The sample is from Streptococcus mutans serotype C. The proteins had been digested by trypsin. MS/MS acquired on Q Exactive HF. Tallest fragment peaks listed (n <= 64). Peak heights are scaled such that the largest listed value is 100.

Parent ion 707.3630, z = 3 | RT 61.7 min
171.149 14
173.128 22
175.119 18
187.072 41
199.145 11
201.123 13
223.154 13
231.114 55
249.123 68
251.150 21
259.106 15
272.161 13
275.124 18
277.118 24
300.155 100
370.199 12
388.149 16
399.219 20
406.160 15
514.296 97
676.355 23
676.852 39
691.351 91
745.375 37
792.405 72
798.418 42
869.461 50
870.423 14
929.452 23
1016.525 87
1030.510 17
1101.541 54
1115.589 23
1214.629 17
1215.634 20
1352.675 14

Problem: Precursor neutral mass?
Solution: Taking the proton mass 1.00728 off the m/z and then multiplying by 3 gives 2119.067 Da.

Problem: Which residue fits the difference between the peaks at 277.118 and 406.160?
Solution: It works out to 129.042, which fits glutamate (E) (residue mass 129.043).

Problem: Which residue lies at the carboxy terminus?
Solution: R = arginine.

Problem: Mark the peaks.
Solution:
y1 +R 175.119
y6 691.351
y7 +T 792.405
y8 +H 929.452
y9 +T 1030.510
y10 +A 1101.541
y11 +L 1214.629
y12++ +H 676.355
b2 +EF 277.118
b3 +E 406.160
b2-H2O 259.106
b3-H2O 388.149
a2 249.123
y11 iso1 1215.634

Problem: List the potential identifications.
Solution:
  EFELLHHLATHTGQVMTR | 99%

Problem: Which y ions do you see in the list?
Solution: y1, y6, y7, y8, y9, y10, y11 and y12.

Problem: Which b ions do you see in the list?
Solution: b2 and b3.

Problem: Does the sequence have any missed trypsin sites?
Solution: It has none.

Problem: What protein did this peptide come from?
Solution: Transcriptional regulatory protein WalR (covR, Q93MY4), residues 164 to 181.